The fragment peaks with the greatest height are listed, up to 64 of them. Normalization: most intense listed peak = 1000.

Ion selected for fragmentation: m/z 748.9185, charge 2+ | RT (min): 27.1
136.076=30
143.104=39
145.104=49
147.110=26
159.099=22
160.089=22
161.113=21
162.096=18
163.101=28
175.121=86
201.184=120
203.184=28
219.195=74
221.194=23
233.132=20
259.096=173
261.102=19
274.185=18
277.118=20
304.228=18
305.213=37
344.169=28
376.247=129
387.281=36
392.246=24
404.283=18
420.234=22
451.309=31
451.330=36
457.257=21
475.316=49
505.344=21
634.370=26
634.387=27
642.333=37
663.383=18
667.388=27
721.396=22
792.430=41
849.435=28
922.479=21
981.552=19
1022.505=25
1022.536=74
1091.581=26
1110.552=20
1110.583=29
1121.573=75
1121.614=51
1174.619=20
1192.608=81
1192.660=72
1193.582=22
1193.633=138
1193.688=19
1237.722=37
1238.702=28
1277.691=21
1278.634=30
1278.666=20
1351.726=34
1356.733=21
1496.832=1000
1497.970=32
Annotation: {"175.121": "y1", "274.185": "y2", "305.213": "cleaved tag", "376.247": "b1", "475.316": "b2", "663.383": "y5", "792.430": "y6", "1022.505": "y8", "1110.552": "b7", "1121.573": "y9"}
Putative IDs:
1) [iTRAQ8plex]-AVTEEFELVR (90%)
PTMs: an iTRAQ 8-plex tag on the N-terminus; Chemical formula: C60[13C]7H109N16[15N]O21; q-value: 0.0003; Measured neutral mass: 1495.822 Da

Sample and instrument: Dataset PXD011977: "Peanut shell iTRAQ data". Taxon: Arachis hypogaea. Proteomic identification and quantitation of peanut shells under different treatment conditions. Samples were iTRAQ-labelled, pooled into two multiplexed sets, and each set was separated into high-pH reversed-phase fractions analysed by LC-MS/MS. Sample conditions: run type: fraction series; material: shell; extract: high-pH reversed-phase peptide fraction; itraq channels: mixed treatment conditions. Protease: trypsin. MS used: TripleTOF 5600.